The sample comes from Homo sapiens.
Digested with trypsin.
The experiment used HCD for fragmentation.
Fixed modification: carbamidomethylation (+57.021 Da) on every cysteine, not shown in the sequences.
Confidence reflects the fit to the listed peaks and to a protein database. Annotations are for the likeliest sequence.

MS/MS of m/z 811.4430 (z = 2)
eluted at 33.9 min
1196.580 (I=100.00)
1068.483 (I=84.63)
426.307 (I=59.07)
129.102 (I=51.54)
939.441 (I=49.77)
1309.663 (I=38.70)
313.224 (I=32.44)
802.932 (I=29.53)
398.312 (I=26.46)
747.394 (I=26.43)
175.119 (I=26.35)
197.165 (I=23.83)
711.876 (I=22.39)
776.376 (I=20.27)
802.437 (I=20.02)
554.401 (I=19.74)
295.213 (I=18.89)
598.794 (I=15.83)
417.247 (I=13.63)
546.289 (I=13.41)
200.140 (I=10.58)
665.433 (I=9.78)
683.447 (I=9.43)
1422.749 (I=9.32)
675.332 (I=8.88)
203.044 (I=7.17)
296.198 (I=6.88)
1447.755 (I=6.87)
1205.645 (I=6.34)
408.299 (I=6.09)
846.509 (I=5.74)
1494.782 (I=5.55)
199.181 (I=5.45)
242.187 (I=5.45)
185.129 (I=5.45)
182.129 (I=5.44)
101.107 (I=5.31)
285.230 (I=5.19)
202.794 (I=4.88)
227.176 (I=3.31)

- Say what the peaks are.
  175.119 y1, 417.247 y3, 546.289 y4, 675.332 y5, 776.376 y6, 939.441 y7, 1068.483 y8, 1196.580 y9, 598.794 y9 2+, 1309.663 y10, 1422.749 y11, 711.876 y11 2+, 747.394 y12 2+, 200.140 b2, 313.224 b3, 426.307 b4, 554.401 b5, 683.447 b6, 846.509 b7, 1205.645 b10, 1447.755 b12, 182.129 b2-H2O, 295.213 b3-H2O, 296.198 b3-NH3, 408.299 b4-H2O, 665.433 b6-H2O, 101.107 a1, 285.230 a3, 398.312 a4, 802.437 parent-H2O 2+, 802.932 parent-NH3 2+, 185.129 internal AL, 199.181 internal LI-CO, 227.176 internal LI, 242.187 internal IK

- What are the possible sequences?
    KALIKEYTEEIER - firm, 99%

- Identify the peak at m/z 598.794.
  m/z 598.794 = y9 2+; the last 9 residues (KEYTEEIER), charge 2+.

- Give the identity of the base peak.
  The ion y9 accounts for m/z 1196.580: the last 9 residues (KEYTEEIER), charge 1+.

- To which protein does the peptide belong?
  Kinesin-like protein KIF11 (KIF11, P52732), residues 372 to 384.